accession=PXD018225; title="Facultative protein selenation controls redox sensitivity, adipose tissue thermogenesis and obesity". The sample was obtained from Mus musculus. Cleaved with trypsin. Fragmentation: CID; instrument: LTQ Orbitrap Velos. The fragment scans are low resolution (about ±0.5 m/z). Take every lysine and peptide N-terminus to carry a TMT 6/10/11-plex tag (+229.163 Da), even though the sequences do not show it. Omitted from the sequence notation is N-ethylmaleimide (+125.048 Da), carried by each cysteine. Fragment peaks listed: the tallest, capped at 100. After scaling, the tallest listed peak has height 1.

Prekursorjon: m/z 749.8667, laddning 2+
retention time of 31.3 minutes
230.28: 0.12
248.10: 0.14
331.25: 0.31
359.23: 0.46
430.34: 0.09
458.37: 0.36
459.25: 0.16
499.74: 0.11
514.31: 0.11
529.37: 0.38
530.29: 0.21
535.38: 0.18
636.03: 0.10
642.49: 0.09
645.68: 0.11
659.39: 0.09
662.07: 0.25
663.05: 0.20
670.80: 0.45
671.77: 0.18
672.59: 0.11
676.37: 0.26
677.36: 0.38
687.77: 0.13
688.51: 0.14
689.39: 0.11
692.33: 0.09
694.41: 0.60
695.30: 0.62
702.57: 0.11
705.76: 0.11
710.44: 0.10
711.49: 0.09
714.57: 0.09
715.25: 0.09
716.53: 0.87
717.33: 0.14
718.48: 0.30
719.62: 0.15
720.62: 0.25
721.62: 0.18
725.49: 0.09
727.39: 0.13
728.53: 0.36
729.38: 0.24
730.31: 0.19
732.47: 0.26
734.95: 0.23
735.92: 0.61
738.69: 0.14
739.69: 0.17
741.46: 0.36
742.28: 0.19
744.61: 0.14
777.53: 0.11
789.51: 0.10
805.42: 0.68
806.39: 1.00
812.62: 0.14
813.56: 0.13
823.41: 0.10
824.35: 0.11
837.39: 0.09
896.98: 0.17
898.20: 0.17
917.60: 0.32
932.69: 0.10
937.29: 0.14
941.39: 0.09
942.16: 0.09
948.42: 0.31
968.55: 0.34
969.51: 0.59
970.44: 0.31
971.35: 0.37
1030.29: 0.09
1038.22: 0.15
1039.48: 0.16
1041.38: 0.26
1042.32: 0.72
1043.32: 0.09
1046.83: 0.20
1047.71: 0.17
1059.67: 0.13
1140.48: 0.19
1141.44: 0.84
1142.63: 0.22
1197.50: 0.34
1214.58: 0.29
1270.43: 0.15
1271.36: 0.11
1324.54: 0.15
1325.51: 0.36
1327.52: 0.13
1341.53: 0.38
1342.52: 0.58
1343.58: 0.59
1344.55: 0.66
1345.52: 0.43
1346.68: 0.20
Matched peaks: 694.41 (y4), 823.41 (y5 +E), 970.44 (y6 +F), 1041.38 (y7 +A), 1140.48 (y8 +V), 359.23 (b1 +E), 458.37 (b2 +V), 529.37 (b3 +A), 805.42 (b5 +FE), 968.55 (b6 +Y), 331.25 (a1), 430.34 (a2), 777.53 (a5), 676.37 (b4 or y4-H2O)
Match: EVAFEYCQR
ID confidence: 99%
PTMs: only the fixed ones
Theoretical neutral mass: 1497.7125 Da
Error: +4.2 ppm
Cleavages seen: 6 of 8
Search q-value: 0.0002